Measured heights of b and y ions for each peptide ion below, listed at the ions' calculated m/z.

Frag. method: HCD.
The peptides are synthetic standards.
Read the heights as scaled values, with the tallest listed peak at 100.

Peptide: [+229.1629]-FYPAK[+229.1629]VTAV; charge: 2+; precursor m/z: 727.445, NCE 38
189.123 2 y2
377.239 100 b1
457.797 3 y7^2
533.328 45 b5^2
540.302 71 b2
582.863 36 b6^2
633.387 45 b7^2
637.355 3 b3
668.905 26 b8^2
708.392 9 b4
746.497 11 y5
817.534 5 y6
914.587 65 y7
1065.650 2 b5
1077.651 21 y8

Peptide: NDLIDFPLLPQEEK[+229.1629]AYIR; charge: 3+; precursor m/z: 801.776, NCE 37
175.119 22 y1
230.077 77 b2
288.203 3 y2
343.161 89 b3
440.284 5 y5^2
451.266 3 y3
504.806 4 y6^2
522.303 5 y4
569.327 2 y7^2
571.272 2 b5
633.356 2 y8^2
681.883 90 y9^2
738.425 31 y10^2
794.967 6 y11^2
843.493 75 y12^2
879.561 9 y5
917.027 24 y13^2
974.541 20 y14^2
1008.604 7 y6
1031.083 7 y15^2
1087.625 2 y16^2
1137.646 6 y7
1265.705 5 y8
1362.758 100 y9
1475.842 9 y10
1588.926 3 y11
1685.979 3 y12

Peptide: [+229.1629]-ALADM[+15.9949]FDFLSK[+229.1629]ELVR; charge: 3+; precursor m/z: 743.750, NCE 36
175.119 49 y1
274.187 4 y2
301.207 33 b1
387.271 17 y3
414.291 23 b2
437.290 6 y5^2
480.806 7 y6^2
485.328 17 b3
516.314 5 y4
537.348 6 y7^2
600.355 67 b4
610.882 100 y8^2
668.395 5 y9^2
741.930 11 y10^2
747.391 9 b5
815.447 7 y11^2
873.572 2 y5
894.459 2 b6
908.479 2 y13^2
921.989 5 b12^2
960.604 11 y6
965.021 4 y14^2
978.531 4 b13^2
1009.486 14 b7
1028.065 6 b14^2
1073.688 6 y7
1156.555 2 b8
1220.756 7 y8
1335.783 5 y9
1482.852 3 y10